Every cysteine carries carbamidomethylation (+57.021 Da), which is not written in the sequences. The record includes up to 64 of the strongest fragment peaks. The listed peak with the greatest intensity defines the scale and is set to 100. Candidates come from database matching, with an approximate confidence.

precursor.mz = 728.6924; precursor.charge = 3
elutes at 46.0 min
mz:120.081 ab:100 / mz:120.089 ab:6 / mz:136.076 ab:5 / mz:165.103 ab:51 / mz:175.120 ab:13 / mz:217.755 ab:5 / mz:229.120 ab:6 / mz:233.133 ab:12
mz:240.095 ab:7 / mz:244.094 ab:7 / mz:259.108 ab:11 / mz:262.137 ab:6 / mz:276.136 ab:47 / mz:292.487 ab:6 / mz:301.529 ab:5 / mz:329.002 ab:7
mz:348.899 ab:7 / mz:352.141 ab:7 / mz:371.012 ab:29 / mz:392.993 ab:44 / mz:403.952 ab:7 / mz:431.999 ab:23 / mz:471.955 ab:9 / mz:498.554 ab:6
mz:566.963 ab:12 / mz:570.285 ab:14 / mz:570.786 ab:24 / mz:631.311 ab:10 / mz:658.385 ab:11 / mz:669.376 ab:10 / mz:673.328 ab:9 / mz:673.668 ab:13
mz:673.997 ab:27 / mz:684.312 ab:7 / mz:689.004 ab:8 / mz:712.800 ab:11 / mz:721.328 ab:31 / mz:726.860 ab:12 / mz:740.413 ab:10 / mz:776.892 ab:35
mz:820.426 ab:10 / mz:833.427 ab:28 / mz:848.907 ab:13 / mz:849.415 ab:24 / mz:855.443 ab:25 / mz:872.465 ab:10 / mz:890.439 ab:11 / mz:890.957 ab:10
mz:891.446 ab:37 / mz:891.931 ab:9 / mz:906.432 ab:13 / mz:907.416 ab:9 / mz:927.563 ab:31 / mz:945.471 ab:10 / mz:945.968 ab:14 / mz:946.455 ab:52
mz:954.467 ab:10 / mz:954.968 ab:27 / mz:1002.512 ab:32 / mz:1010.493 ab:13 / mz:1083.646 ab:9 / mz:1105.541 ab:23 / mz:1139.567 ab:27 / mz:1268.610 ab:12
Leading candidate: FQQDLVNAQ(+0.98)HFDAAYIFR (confidence 0.80); alternatively FQQDLVN(+0.98)AQHFDAAYIFR (confidence 0.15)
The doubt is over which residue is modified.
Protein match: snRNA-activating protein complex subunit 1 (SNAPC1, Q16533)
Residues: 110-127
Organism: Homo sapiens
Neutral mass: 2183.055 Da
Assignments, taking the likeliest candidate: imm. F (120.081); y16-NH3²⁺ (946.455); b2 (276.136); y13²⁺ (776.892); y8 (1002.512); y14²⁺ (833.427); y16²⁺ (954.968); y9 (1139.567); y7 (855.443); y16-H2O²⁺ (945.968); y9²⁺ (570.285); y17-NH3²⁺ (1010.493); y1 (175.120); y10 (1268.610); b2-NH3 (259.108); y5 (669.376); y6 (740.413); int. QD (244.094); int. DL (229.120); imm. Y (136.076)

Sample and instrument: Taxon: Homo sapiens. Protein digestion was performed with trypsin. For these spectra the fragmentation method was HCD.